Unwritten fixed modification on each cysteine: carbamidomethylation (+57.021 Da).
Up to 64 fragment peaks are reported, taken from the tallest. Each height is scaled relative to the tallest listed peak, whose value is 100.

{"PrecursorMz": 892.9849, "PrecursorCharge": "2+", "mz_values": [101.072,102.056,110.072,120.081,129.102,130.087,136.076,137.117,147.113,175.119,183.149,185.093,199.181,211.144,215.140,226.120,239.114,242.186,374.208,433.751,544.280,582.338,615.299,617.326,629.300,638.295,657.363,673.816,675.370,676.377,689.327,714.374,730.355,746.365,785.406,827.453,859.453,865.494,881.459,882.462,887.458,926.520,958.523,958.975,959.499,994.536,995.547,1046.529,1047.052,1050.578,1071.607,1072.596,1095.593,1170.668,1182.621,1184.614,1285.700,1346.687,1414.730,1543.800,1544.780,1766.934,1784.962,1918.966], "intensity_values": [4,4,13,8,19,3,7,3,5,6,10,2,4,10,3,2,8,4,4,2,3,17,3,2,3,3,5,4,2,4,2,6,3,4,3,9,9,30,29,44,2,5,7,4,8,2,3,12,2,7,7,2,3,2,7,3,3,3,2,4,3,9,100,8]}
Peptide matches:
* KLEEDVIVLEDQNLK - 90%
Modifications: none
Molecular formula: C78H133N19O28
Monoisotopic mass: 1783.9567 Da
Species: Gallus gallus
Measured neutral mass: 1783.955 Da
Residues the ladder does not order: K1-L2, D11-L14
Ion assignments: 101.07 [immonium Q]; 102.06 [immonium E]; 129.10 [y1-H2O+]; 130.09 [y1-NH3+]; 147.11 [y1+]; 242.19 [b2+]; 615.30 [b5+]; 617.33 [y5+]; 714.37 [b6+]; 746.37 [y6+]; 827.45 [b7+]; 859.45 [y7+]; 926.52 [b8+]; 958.52 [y8+]; 1071.61 [y9+]; 1170.67 [y10+]; 1285.70 [y11+]; 1543.80 [y13+]; 1784.96 [precursor+]

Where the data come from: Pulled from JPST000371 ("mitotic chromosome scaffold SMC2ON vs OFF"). Sample organism: Gallus gallus. The study compares the protein composition of mitotic chromosome scaffolds from chicken cells with the condensin subunit SMC2 switched on or off. It uses SILAC labelling so that both conditions are mixed and quantified within the same runs. The sample: material: mitotic chromosome scaffold; silac mix: SMC2 on versus SMC2 off. The protease used was trypsin. MS/MS acquired on LTQ Orbitrap Velos.